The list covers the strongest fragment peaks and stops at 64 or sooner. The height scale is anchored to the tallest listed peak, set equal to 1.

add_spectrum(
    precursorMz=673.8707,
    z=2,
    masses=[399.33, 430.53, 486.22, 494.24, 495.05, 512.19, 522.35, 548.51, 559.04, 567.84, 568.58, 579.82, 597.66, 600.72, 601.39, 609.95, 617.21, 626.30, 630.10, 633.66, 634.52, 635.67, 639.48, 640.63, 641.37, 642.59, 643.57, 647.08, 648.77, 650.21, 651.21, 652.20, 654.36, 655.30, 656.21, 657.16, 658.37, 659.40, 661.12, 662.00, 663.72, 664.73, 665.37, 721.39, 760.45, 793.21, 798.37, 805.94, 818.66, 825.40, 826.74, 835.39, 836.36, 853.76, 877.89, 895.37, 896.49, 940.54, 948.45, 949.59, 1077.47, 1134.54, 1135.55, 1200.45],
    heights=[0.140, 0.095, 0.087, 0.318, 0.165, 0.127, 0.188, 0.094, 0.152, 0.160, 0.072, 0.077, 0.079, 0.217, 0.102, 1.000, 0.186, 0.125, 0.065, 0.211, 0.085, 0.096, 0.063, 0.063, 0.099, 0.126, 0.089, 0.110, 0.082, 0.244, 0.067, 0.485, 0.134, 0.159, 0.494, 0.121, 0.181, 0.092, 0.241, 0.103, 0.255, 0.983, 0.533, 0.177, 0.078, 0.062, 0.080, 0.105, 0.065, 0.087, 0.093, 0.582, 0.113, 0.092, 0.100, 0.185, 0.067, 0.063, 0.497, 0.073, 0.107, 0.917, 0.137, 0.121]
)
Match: IVGEINAQDFLK [0.99]
Formula: C61H99N15O19; Theoretical neutral mass: 1345.7242 Da; Matched intensity: 42%; Bonds covered: 9 of 11; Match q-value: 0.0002; Order not fixed by the main ion series: I1-V2, F10-L11
Fragment annotation:
- prec-18^2, 664.73
- y10, 1134.54
- y7, 835.39
- y8, 948.45
- b5-18, 494.24
- y5, 650.21
- y4, 522.35
- y6, 721.39
- y10^2, 567.84
- b4, 399.33
- y10 13C, 1135.55
- b5, 512.19
- b6, 626.30
- b11, 1200.45
- y7 13C, 836.36
- y9, 1077.47
- b8, 825.40
- y8 13C, 949.59
- y5 13C, 651.21
- b9, 940.54

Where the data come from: The study's record names Bathymodiolus thermophilus and Bathymodiolus azoricus. Protease for the digest: trypsin. Fragment m/z values are accurate only to about 0.5.